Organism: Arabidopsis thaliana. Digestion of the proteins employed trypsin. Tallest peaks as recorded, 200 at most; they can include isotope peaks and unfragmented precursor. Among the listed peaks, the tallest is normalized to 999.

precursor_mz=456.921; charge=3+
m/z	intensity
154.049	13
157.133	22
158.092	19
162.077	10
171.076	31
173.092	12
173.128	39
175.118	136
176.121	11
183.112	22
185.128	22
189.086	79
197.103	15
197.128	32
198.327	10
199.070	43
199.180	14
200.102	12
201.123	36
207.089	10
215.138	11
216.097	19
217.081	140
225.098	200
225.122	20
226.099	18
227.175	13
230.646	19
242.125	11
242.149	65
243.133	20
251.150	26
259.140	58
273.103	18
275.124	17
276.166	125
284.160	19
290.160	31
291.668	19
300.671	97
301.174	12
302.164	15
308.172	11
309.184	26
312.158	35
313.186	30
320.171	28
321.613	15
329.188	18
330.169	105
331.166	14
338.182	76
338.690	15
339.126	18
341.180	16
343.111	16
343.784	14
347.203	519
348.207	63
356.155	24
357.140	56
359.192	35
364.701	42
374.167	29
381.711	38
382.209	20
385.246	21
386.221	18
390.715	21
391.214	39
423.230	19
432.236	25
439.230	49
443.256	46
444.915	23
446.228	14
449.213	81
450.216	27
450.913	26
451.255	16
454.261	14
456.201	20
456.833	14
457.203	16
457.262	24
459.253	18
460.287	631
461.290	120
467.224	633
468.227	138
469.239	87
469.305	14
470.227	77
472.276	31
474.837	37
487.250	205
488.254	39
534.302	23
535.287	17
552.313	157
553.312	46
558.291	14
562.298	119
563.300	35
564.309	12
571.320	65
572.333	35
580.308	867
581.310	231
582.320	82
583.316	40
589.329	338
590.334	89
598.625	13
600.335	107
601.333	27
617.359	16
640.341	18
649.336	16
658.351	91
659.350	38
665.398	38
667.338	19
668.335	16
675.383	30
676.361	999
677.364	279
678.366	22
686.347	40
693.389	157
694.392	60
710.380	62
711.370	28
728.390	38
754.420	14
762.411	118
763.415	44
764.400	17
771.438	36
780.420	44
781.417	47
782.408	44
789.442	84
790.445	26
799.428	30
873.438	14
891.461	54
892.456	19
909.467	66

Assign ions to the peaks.
- y6, 676.361
- b5, 580.308
- b4, 467.224
- y4, 460.287
- y3, 347.203
- y5, 589.329
- y6 isotope, 677.364
- b5 isotope, 581.310
- b2, 225.098
- b6, 693.389
- a5, 552.313
- SE internal, 217.081
- b4 isotope, 468.227
- y1, 175.118
- y2, 276.166
- y4 isotope, 461.290
- b5-H2O, 562.298
- b7-H2O, 762.411
- y6-NH3++, 330.169
- y6-H2O, 658.351
- y5 isotope, 590.334
- y7, 789.442
- b4-H2O, 449.213
- SE-CO internal, 189.086
- b3, 338.182
- b8, 909.467
- y5-H2O, 571.320
- y3 isotope, 348.207
- b6 isotope, 694.392
- y2-NH3, 259.140
- b8-H2O, 891.461
- a4, 439.230
- y4-NH3, 443.256
- a5 isotope, 553.312
- b7, 780.420
- b7-H2O isotope, 763.415
- SE-H2O internal, 199.070
- SL-CO internal, 173.128
- a6, 665.398
- y6-H2O isotope, 659.350
- b7-H2O++, 381.711
- SL internal, 201.123
- y7-H2O, 771.438
- b5-H2O isotope, 563.300
- b6-H2O, 675.383
- b3-H2O, 320.171
- b4-H2O isotope, 450.216
- y7 isotope, 790.445
- parent-H2O+++, 450.913
- LA-CO internal, 157.133
- y6 2nd isotope, 678.366
- LA internal, 185.128
- SL-H2O internal, 183.112
- b7++, 390.715
- b7-H2O++ isotope, 382.209
- LE internal, 243.133
- LE-H2O internal, 225.122
- y4++, 230.646
- y1-NH3, 158.092
- y7-H2O++, 386.221
- y3-H2O, 329.188
- b2 isotope, 226.099
- a2, 197.103
- b8-H2O++, 446.228
- IL-CO internal, 199.180
- IL internal, 227.175
- AT internal, 173.092
- y1 isotope, 176.121
- LE-CO internal, 215.138
- b2-H2O, 207.089

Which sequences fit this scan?
1. HSLEILSELATR - secure, 99%